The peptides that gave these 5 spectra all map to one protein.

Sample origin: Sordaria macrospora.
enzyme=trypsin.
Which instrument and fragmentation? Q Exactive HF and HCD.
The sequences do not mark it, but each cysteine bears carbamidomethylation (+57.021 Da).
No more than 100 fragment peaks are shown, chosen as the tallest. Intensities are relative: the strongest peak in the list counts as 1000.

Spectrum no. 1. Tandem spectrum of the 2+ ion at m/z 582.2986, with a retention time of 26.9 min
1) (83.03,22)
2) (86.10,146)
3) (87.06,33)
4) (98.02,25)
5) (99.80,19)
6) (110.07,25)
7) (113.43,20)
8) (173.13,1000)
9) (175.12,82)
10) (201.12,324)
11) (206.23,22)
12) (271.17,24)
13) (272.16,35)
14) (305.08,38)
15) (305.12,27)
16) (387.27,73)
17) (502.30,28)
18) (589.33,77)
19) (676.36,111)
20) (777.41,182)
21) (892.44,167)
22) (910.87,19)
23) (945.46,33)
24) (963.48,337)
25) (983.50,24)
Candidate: SLADTSSDVLR - 99%
Peak assignments:
ion	m/z
Imm-L/I	86.10
a2	173.13
y1	175.12
b2	201.12
y2-17	271.17
b3	272.16
y3	387.27
y4	502.30
y5	589.33
y6	676.36
y7	777.41
y8	892.44
y9-18	945.46
y9	963.48

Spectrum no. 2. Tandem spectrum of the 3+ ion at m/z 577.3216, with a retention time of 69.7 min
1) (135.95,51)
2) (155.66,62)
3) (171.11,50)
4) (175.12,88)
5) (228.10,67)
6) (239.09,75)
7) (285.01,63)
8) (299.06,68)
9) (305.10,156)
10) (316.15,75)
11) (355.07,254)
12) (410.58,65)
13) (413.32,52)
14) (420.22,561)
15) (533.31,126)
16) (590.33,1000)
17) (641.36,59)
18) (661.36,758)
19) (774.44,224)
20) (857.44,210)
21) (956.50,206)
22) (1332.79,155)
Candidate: LGSAQALSEVLAGLGTSR - 99%
Peak assignments:
ion	m/z
b2	171.11
y1	175.12
y4	420.22
y5	533.31
y6	590.33
b7	641.36
y7	661.36
y8	774.44
b9	857.44
b10	956.50

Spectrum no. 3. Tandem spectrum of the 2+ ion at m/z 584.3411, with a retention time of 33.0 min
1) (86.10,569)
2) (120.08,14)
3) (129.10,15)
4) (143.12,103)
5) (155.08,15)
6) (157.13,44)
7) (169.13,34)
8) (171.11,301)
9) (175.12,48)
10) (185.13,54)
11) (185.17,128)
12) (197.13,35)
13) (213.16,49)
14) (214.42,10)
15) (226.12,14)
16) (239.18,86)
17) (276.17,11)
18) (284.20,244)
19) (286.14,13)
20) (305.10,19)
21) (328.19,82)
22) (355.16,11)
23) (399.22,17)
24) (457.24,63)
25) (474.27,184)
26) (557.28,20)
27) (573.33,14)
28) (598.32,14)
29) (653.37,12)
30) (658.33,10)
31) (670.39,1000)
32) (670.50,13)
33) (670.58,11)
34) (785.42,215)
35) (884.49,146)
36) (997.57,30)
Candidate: VAIVDPVPTTR - 99%
Peak assignments:
ion	m/z
Imm-L/I	86.10
a2	143.12
internal-AI-28	157.13
internal-PV-28	169.13
b2	171.11
y1	175.12
internal-AI	185.13
internal-IV-28	185.17
internal-PV	197.13
internal-IV	213.16
y2	276.17
b3	284.20
internal-IVD	328.19
internal-AIVD	399.22
y4-17	457.24
y4	474.27
y5	573.33
y6	670.39
y7	785.42
y8	884.49
y9	997.57

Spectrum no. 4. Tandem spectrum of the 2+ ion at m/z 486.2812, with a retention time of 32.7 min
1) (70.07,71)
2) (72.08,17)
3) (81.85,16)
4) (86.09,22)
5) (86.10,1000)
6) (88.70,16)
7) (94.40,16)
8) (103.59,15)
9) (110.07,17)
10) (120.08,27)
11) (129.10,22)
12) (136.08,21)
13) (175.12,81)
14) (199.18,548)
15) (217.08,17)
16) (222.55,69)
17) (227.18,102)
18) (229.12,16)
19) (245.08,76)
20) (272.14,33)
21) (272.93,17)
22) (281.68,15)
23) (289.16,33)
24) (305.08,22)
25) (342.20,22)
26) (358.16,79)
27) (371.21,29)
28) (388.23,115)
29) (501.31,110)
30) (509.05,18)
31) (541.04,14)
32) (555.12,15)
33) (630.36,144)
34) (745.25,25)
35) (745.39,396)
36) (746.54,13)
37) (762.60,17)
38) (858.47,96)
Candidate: LLDEIVNR - 99%
Peak assignments:
ion	m/z
Imm-V	72.08
Imm-L/I	86.10
y1	175.12
a2	199.18
internal-DE-28	217.08
b2	227.18
internal-LD	229.12
internal-DE	245.08
y2-17	272.14
y2	289.16
b3	342.20
internal-LDE	358.16
y3-17	371.21
y3	388.23
y4	501.31
y5	630.36
y6	745.39
y7	858.47

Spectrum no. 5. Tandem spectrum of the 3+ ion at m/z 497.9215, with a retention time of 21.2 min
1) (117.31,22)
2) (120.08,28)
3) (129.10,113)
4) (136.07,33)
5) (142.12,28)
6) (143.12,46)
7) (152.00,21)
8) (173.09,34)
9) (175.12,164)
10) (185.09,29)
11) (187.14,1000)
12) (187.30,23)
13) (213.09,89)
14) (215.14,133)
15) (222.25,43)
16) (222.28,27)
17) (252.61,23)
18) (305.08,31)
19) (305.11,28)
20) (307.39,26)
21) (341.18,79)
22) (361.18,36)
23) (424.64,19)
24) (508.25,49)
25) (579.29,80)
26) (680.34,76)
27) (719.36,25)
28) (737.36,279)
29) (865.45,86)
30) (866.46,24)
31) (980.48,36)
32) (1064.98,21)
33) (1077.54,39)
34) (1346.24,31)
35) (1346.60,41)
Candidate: TLEAPDKGTAFADR - 99%
Peak assignments:
ion	m/z
Imm-F	120.08
internal-TA	173.09
y1	175.12
internal-PD-28	185.09
a2	187.14
internal-PD	213.09
b2	215.14
internal-PDK	341.18
y3	361.18
y4	508.25
y5	579.29
y6	680.34
y7-18	719.36
y7	737.36
y8	865.45
y9	980.48
y10	1077.54

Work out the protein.
eIF-2-alpha kinase activator GCN1 (SMACR_07644, A0A8S8ZWV6).